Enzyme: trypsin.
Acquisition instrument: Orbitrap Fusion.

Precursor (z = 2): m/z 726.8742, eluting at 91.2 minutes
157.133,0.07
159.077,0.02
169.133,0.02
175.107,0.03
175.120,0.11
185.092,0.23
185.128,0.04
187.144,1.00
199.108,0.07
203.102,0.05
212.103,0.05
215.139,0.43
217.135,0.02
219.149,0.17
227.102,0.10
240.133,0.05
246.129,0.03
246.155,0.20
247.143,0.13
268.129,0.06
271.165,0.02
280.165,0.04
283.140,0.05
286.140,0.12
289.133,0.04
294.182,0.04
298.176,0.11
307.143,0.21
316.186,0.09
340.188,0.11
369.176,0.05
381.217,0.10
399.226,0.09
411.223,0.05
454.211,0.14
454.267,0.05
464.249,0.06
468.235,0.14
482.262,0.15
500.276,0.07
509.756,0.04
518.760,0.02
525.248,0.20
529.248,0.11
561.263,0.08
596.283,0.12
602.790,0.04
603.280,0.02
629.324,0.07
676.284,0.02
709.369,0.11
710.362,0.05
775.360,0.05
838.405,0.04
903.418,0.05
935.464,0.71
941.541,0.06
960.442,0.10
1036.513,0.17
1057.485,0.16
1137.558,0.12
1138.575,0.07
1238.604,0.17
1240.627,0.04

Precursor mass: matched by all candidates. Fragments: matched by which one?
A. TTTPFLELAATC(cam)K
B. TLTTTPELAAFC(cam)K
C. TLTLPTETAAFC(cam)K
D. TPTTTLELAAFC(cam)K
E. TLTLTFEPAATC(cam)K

Selected: B, TLTTTPELAAFC(cam)K. Counting the matched b and y ions gives 2 for A, 14 for B, 8 for C, 7 for D and 5 for E.

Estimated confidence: very high
Annotation: 157.133 is int(LA-CO) | 175.107 is int(TT-CO) | 185.092 is int(TT-H2O) | 185.128 is int(LA) | 187.144 is a2 | 199.108 is int(TP) | 203.102 is int(TT) | 215.139 is b2 | 227.102 is int(PE) | 289.133 is y2-H2O | 298.176 is b3-H2O | 307.143 is y2 | 316.186 is b3 | 340.188 is int(PEL) | 399.226 is b4-H2O | 411.223 is int(PELA) | 454.211 is y3 | 468.235 is y8^2 | 482.262 is int(PELAA) | 509.756 is y9-H2O^2 | 518.760 is y9^2 | 525.248 is y4 | 596.283 is y5 | 629.324 is int(PELAAF) | 709.369 is y6 | 838.405 is y7 | 935.464 is y8 | 1036.513 is y9 | 1137.558 is y10 | 1238.604 is y11